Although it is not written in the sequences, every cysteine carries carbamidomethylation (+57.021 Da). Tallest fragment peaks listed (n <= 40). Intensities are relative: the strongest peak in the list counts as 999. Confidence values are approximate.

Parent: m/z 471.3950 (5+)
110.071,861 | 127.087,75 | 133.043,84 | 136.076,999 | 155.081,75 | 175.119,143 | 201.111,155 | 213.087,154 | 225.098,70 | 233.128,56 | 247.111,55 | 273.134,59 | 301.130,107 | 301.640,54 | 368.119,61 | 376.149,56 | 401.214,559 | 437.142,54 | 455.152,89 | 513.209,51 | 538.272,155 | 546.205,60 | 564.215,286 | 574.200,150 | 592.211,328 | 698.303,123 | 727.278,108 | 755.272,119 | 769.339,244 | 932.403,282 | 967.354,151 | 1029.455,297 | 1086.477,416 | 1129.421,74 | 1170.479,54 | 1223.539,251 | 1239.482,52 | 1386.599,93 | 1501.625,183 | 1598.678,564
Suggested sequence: DDHSHYPDYHGPYACHPER
Reliability: near certain
Modifications: only the fixed ones; Bond coverage: 15 of 18; Precursor neutral mass: 2351.939 Da; Residues whose order the peaks leave open: D1-H3, P17-E18
Fragment matches: {"y1": 175.119, "y3": 401.214, "y3²⁺": 201.111, "y4": 538.272, "y5": 698.303, "y6": 769.339, "y7": 932.403, "y8": 1029.455, "y9": 1086.477, "y10": 1223.539, "y11": 1386.599, "y12": 1501.625, "y13": 1598.678, "b3": 368.119, "b4": 455.152, "b5": 592.211, "b6": 755.272, "b8": 967.354, "b4-H2O": 437.142, "b5-H2O": 574.200, "a5": 564.215, "a6": 727.278, "internal GP-CO": 127.087, "internal GP": 155.081, "internal PD": 213.087, "internal HS": 225.098, "internal HY-CO": 273.134, "internal HY": 301.130, "internal YPD": 376.149, "internal HYPD": 513.209, "H immonium": 110.071, "C(cam) immonium": 133.043, "Y immonium": 136.076}

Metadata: Sample source (organism): Xenopus laevis. Experimental condition: material: calvaria bone (frontoparietal); time: stage NF60 (metamorphic tadpole). Digestion was done with trypsin. Source instrument: Q Exactive HF-X. Peaks come from MaxQuant's processed lists, in which most multiply charged fragments are given as 1+.